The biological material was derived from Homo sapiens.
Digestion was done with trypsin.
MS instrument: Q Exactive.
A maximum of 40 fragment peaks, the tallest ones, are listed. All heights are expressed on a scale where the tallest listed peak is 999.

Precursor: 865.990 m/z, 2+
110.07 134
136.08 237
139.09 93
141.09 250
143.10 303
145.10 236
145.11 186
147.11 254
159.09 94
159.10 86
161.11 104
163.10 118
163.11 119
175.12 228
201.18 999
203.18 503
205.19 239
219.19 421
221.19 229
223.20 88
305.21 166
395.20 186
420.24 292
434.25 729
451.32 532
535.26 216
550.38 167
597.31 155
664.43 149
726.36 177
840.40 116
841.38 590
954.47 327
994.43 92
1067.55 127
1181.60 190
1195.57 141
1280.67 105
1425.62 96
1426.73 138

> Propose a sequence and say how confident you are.
[iTRAQ8plex]-EYQ[Deamidated]DLLNVK[iTRAQ8plex]
Match confidence: secure

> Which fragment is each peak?
136.08: Y immonium
305.21: cleaved tag
434.25: b1
451.32: y1
550.38: y2
597.31: b2
664.43: y3
726.36: b3
841.38: b4
954.47: b5
1067.55: b6
1181.60: b7

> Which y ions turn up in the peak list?
y1, y2 and y3.

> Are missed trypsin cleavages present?
No.